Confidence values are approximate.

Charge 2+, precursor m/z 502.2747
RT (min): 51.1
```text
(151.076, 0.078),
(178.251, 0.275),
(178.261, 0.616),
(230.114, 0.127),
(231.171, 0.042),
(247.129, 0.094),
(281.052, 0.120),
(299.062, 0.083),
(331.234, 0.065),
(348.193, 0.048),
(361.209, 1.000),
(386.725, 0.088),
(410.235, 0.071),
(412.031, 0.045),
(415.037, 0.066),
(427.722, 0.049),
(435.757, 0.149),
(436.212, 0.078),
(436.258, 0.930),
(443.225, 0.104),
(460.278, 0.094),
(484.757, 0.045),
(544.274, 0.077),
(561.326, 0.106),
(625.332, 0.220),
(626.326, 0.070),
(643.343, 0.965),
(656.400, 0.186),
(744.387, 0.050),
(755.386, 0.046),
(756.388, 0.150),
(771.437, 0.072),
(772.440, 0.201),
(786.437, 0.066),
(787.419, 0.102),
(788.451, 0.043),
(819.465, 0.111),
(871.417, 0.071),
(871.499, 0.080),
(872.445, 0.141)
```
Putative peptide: SLNQTVTQL (0.80) / GSVAQTVTQL (0.10) / QSGGTLVTQL (0.05)
The evidence is split between these peptides.
Neutral mass: 1002.535 Da
Peak identities, assuming the first: 361.209 [y3], 643.343 [b6], 625.332 [b6-H2O], 872.445 [b8], 230.114 [QT internal], 561.326 [y5], 443.225 [b4], 460.278 [y4], 544.274 [b5], 744.387 [b7]

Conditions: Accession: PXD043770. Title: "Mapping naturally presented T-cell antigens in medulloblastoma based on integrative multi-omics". Source organism: Homo sapiens. The sample: material: brain tumor tissue; clinical group: medulloblastoma; extract: HLA class I immunoprecipitation (W6/32). Enzyme field: none; sample not digested. The measurements used Orbitrap Fusion Lumos as the mass spectrometer and CID for fragmentation.